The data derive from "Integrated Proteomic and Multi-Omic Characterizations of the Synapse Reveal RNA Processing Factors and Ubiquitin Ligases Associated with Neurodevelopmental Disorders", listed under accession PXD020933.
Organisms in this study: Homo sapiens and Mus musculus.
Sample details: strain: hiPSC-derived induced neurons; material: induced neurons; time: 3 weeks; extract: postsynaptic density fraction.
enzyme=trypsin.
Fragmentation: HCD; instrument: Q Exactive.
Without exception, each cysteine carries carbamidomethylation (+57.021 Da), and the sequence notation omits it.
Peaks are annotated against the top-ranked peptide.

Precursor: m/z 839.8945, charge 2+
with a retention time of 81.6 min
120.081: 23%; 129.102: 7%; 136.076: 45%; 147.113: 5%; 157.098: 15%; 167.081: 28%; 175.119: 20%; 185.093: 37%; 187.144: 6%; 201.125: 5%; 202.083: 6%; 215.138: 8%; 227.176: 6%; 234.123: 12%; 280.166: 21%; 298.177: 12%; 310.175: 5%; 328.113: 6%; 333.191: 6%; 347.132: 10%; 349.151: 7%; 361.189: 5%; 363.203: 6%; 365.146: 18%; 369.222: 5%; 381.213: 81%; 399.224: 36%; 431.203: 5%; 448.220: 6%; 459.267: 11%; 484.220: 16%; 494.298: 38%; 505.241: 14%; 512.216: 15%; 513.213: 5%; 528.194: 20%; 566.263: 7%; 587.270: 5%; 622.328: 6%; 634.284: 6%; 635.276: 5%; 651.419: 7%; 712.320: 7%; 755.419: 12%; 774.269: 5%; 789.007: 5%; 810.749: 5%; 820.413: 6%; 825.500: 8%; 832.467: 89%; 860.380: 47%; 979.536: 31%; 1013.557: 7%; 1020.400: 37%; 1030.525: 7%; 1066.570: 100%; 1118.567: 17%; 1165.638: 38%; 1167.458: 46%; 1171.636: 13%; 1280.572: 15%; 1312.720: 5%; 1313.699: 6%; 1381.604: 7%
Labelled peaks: 147.113 y1 +K, 333.191 y2 +W, 448.220 y3 +D, 505.241 y4 +G, 634.284 y5 +E, 860.380 y7 +PE, 1280.572 y10 +LFC, 1381.604 y11 +T, 185.093 b2 +[+26.0157]-AS, 298.177 b3 +L, 399.224 b4 +T, 129.102 y1-H2O, 167.081 b2-H2O, 280.166 b3-H2O, 381.213 b4-H2O, 494.298 b5-H2O, 157.098 a2, 187.144 LT-CO internal, 201.125 SL internal, 215.138 LT internal, 528.194 PEEGD internal, 120.081 Imm-F
ID: [+26.0157]-ASLTLFCPEEGDWK (prob. 85%); something else (prob. 15%)
Mods: an acetaldehyde adduct on the N-terminus
Monoisotopic mass: 1677.7709 Da
Precursor error: +2.1 ppm
Bond coverage: 9 of 13
Order not fixed by the main ion series: A1-S2, L5-C7, P8-E9